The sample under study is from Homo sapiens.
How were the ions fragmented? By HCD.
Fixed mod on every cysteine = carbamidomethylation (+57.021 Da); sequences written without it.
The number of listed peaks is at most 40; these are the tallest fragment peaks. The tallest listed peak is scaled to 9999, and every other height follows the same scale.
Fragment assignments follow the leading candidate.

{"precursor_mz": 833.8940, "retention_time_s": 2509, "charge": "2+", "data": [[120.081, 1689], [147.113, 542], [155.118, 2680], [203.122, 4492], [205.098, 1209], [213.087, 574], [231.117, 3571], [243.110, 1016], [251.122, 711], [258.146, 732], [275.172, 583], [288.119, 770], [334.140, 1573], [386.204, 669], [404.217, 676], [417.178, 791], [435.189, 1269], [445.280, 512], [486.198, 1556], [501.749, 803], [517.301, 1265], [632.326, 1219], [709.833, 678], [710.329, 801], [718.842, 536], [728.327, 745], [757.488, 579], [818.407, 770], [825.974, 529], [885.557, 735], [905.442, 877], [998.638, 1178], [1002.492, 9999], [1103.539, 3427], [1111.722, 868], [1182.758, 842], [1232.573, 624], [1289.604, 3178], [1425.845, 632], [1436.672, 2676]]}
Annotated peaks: 147.113 y1 +K, 275.172 y2 +Q, 404.217 y3 +E, 517.301 y4 +L, 632.326 y5 +D, 818.407 y6 +W, 905.442 y7 +S, 1002.492 y8 +P, 501.749 y8^2+, 1103.539 y9 +T, 1232.573 y10 +E, 1289.604 y11 +G, 1436.672 y12 +F, 718.842 y12^2+, 231.117 b2 +VM, 258.146 y2-NH3, 386.204 y3-H2O, 709.833 y12-H2O^2+, 710.329 y12-NH3^2+, 203.122 a2, 205.098 int. FG, 288.119 int. GET, 334.140 int. FGE, 435.189 int. FGET, 486.198 int. PSWD, 728.327 int. PSWDLE, 120.081 F immonium
Proposed peptide: VMFGETPSWDLEQK
Estimated probability: 99%
Modified residues: none
Molecular formula: C75H111N17O24S
Intensity explained: 80%
Bonds covered: 12 of 13
Source protein: Tetratricopeptide repeat protein 4 (TTC4, O95801)
Observed mass: 1665.773 Da